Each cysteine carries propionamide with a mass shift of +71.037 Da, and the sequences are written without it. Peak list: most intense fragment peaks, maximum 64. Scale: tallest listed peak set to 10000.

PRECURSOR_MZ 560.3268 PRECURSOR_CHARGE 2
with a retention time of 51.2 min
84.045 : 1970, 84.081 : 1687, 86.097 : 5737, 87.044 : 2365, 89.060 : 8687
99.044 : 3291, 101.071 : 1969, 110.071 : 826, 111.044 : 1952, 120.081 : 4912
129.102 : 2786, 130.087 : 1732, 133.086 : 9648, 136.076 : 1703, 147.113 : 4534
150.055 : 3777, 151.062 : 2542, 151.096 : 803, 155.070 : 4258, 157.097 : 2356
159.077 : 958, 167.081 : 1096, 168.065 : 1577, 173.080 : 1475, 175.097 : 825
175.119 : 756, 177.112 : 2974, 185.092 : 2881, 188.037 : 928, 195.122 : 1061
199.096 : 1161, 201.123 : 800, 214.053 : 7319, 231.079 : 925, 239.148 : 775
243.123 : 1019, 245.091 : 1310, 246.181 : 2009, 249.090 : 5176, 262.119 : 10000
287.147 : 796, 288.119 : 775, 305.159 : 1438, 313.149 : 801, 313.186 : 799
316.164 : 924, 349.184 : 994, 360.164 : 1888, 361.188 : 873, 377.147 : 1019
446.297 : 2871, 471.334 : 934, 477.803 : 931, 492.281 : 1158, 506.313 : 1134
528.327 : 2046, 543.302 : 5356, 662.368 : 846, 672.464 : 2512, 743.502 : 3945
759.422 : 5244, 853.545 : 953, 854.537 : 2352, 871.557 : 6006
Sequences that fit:
  TM[+15.9949]QALLSLVK (firm)
Mass error: +1.9 ppm
Protein match: Hypoxanthine phosphoribosyltransferase (LOC510369, G3N0T0)
Protein's organism: Bos taurus
Precursor neutral mass: 1118.639 Da
Explained peaks:
| m/z | ion |
|---|---|
| 84.045 | Q-NH3 immonium |
| 84.081 | K-NH3 immonium |
| 86.097 | L/I immonium |
| 101.071 | Q immonium |
| 129.102 | y1-H2O |
| 130.087 | y1-NH3 |
| 147.113 | y1 |
| 185.092 | b2-CH4SO |
| 231.079 | b2-H2O |
| 246.181 | y2 |
| 249.090 | b2 |
| 313.149 | b3-CH4SO |
| 313.186 | int. QAL |
| 377.147 | b3 |
| 446.297 | y4 |
| 528.327 | precursor-CH4SO^2 |
| 672.464 | y6 |
| 743.502 | y7 |
| 853.545 | y8-H2O |
| 854.537 | y8-NH3 |
| 871.557 | y8 |

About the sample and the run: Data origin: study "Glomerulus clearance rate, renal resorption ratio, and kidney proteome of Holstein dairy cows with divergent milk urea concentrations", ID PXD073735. The sample comes from Bos taurus. Experimental condition: strain: German Holstein; material: kidney cortex and medulla; medium: total mixed ration, 15% crude protein. Enzyme used for proteolysis: trypsin. Analysis was carried out on Q Exactive HF.